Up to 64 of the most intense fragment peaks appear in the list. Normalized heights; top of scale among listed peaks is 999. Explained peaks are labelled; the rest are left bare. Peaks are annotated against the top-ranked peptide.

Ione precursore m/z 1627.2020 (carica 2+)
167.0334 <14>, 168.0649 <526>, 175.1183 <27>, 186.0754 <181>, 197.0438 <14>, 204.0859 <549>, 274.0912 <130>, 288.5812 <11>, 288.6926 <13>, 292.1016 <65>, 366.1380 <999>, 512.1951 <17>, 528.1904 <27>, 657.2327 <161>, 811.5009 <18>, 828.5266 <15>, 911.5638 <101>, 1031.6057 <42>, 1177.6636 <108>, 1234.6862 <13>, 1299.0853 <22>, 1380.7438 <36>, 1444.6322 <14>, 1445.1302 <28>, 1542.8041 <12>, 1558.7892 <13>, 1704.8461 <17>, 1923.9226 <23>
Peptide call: no peptide assigned
Neutral mass: 3252.389 Da

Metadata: Enzyme: trypsin. The peptide ions were fragmented by HCD.